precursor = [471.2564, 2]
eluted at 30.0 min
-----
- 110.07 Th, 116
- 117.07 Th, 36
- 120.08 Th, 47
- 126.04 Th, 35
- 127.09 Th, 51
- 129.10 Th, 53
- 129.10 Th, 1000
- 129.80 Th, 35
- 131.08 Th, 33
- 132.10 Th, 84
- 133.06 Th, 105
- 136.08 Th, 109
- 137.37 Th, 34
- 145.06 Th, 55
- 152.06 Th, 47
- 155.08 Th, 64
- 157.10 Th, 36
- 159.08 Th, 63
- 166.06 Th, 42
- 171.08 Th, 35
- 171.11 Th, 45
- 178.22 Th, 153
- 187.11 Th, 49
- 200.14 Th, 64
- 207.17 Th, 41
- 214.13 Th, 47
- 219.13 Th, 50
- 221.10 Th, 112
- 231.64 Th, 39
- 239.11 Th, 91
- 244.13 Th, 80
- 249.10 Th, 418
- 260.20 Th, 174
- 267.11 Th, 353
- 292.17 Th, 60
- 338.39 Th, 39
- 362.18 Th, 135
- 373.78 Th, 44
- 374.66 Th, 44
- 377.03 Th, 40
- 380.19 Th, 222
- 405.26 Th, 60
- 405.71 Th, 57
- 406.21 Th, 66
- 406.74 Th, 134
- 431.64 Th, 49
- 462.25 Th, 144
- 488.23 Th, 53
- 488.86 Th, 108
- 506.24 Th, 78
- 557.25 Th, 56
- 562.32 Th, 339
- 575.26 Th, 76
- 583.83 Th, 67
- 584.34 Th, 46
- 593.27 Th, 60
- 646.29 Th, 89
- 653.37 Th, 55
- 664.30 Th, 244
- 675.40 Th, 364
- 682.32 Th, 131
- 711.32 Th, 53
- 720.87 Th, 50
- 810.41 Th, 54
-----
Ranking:
  EHLGSSAKI (confident)
Chemical formula: C40H68N12O14
Theoretical neutral mass: 940.4978 Da
Precursor error: +0.5 ppm
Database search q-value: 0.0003
Peak labels: 110.07 -> imm(H), 117.07 -> int GS-CO, 131.08 -> int SA-CO, 132.10 -> y1, 145.06 -> int GS, 159.08 -> int SA, 171.11 -> int LG, 200.14 -> int AK, 239.11 -> a2, 249.10 -> b2-H2O, 260.20 -> y2, 267.11 -> b2, 362.18 -> b3-H2O, 380.19 -> b3, 405.71 -> b8^2+, 406.74 -> y8^2+, 462.25 -> p-H2O^2+, 506.24 -> b5-H2O, 562.32 -> y6, 593.27 -> b6-H2O, 664.30 -> b7-H2O, 675.40 -> y7, 682.32 -> b7, 810.41 -> b8

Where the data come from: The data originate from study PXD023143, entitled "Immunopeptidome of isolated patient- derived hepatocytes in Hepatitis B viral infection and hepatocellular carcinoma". Taxonomy: Homo sapiens. The spectra come from peptides that were not subjected to protease digestion. Spectra were recorded on Orbitrap Fusion Lumos using HCD fragmentation.